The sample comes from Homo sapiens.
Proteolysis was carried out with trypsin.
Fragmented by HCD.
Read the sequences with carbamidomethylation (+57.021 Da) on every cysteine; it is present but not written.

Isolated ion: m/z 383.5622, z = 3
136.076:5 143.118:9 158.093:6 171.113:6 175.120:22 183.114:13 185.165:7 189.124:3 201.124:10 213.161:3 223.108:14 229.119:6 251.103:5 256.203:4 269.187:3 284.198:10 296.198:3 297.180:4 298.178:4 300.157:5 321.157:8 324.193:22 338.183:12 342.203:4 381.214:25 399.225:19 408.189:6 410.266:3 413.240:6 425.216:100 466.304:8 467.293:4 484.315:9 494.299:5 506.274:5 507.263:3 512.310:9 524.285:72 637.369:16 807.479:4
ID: EVLGILVSYR (confident)
Modifications: none | Theoretical neutral mass: 1147.6601 Da | Protein's organism: Homo sapiens | Neutral mass: 1147.665 Da | Order not fixed by the main ion series: E1-V2
Ion assignments:
136.076 5 imm Y
143.118 9 int(LG-CO)
158.093 6 y1-NH3
171.113 6 int(LG)
175.120 22 y1
183.114 13 unknown
185.165 7 int(VL-CO)
189.124 3 unknown
201.124 10 a2
213.161 3 int(VL)
223.108 14 int(SY-CO)
229.119 6 b2
251.103 5 int(SY)
256.203 4 unknown
269.187 3 unknown
284.198 10 int(LGI)
296.198 3 unknown
297.180 4 unknown
298.178 4 unknown
300.157 5 unknown
321.157 8 y2-NH3
324.193 22 b3-H2O
338.183 12 y2
342.203 4 b3
381.214 25 b4-H2O
399.225 19 b4
408.189 6 y3-NH3
410.266 3 unknown
413.240 6 unknown
425.216 100 y3
466.304 8 unknown
467.293 4 unknown
484.315 9 a5
494.299 5 b5-H2O
506.274 5 y4-H2O
507.263 3 y4-NH3
512.310 9 b5
524.285 72 y4
637.369 16 y5
807.479 4 y7